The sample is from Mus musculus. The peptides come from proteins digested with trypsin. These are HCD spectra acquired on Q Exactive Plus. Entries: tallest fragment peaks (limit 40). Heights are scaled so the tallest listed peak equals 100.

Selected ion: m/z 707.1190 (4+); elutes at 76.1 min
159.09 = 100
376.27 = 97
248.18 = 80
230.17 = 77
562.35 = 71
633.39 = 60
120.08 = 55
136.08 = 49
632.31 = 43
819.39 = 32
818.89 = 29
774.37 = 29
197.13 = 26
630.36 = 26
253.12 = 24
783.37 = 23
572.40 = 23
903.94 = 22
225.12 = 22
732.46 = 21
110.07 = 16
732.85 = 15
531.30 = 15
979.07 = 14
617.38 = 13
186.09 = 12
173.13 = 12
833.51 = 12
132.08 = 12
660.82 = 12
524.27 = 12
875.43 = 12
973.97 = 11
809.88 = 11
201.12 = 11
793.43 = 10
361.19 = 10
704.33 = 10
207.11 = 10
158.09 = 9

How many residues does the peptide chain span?
A total of 23 residues.

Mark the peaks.
W immonium (159.09) | y1 (376.27) | intact tag (230.17) | y2 (562.35) | y3 (633.39) | Y immonium (136.08) | b10^2+ (632.31) | b15^2+ isotope (819.39) | b15^2+ (818.89) | b14-H2O^2+ (774.37) | b14^2+ (783.37) | b17^2+ (903.94) | y4 (732.46) | b13^2+ (732.85) | internal-TV-CO (173.13) | y5 (833.51) | b11^2+ (660.82) | b8^2+ (524.27) | b16^2+ (875.43) | b15-H2O^2+ (809.88) | internal-TV (201.12) | b4^2+ (361.19) | b12^2+ (704.33)

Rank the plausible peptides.
(tmt)-GRYDSAPATDGSGTALGWTVAWK(tmt) (99%)

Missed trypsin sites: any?
Missed after R2; count 1.

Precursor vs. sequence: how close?
A theoretical m/z of 707.1210 puts the error at -2.9 ppm.